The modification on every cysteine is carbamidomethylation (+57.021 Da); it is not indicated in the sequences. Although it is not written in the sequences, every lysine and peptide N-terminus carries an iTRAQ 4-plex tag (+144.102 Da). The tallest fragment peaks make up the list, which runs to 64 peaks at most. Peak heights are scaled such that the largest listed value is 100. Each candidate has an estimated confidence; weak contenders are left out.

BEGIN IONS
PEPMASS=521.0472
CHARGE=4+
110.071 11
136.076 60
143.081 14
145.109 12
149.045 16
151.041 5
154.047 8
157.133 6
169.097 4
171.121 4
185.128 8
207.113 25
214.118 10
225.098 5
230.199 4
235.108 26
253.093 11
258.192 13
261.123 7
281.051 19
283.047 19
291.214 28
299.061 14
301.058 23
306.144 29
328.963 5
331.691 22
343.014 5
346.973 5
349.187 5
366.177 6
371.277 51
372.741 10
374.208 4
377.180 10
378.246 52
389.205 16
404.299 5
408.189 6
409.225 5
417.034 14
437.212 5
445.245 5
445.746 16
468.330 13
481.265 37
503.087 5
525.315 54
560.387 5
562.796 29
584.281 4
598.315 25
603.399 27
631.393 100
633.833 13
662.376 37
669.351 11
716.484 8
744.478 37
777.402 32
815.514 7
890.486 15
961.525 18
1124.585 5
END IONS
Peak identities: b4 (631.39); Y immonium (136.08); y3 (525.32); y2 (378.25); b2 (371.28); y7++ (481.27); y4 (662.38); b5 (744.48); y5 (777.40); y8++ (562.80); int. AAY (306.14); y1 (291.21); a4 (603.40); int. AY (235.11); int. AY-CO (207.11); y9++ (598.32); y4++ (331.69); y7 (961.53); y6++ (445.75); y5++ (389.21); y6 (890.49); int. AA (143.08); y10++ (633.83); b3 (468.33); b1 (258.19); whole tag (145.11); H immonium (110.07); y11++ (669.35); int. DH (253.09); int. AAA (214.12); int. AAAY (377.18); a5 (716.48); int. LA (185.13); int. PY (261.12); b6 (815.51); int. LA-CO (157.13); int. LDH (366.18); y8 (1124.59); int. DH-CO (225.10); int. PYLA (445.25); int. ALDH (437.21); int. LPY (374.21); a1 (230.20)
Best hit: ILPYLAAAYALDHFSK
Est. probability: 99%
Calculated monoisotopic mass: 2080.1601 Da
Precursor error: -0.2 ppm
Bond coverage: 15 of 15
Organism: Mus musculus
Precursor neutral mass: 2080.160 Da
Order not fixed by the main ion series: none

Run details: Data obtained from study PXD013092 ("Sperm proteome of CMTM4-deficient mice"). The biological material was derived from Mus musculus. Experimental condition: material: sperm; itraq mix: Cmtm4 knockout and wild type. Protease used: trypsin. Mass spectrometer: Q Exactive.